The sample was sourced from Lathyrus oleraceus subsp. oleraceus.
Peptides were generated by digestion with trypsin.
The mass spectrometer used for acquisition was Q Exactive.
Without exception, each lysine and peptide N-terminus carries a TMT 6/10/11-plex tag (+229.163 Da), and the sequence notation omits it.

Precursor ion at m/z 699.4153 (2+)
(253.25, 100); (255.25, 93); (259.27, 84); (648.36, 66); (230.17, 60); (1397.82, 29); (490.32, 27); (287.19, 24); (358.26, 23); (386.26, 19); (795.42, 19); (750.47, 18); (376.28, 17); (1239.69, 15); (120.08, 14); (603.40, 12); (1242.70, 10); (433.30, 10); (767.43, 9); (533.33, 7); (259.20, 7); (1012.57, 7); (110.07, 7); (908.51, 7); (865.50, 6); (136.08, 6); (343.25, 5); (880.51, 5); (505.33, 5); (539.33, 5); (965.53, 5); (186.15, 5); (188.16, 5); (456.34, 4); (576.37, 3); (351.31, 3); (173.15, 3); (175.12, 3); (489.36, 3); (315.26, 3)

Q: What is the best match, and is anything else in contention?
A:
1. GVFDFLGGK	0.99

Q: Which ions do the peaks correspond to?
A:
- imm. F, 120.08
- whole tag, 230.17
- a1, 259.20
- b1, 287.19
- a2, 358.26
- y1, 376.28
- b2, 386.26
- y2, 433.30
- y3, 490.32
- a3, 505.33
- b3, 533.33
- y4, 603.40
- b4, 648.36
- y5, 750.47
- a5, 767.43
- b5, 795.42
- y6, 865.50
- a6, 880.51
- b6, 908.51
- b7, 965.53
- y7, 1012.57
- precursor, 1397.82

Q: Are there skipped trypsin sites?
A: Missed sites: 0.

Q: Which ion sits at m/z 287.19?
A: At m/z 287.19: b1, corresponding to the first residue (G), charge 1+.

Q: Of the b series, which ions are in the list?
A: b1, b2, b3, b4, b5, b6 and b7.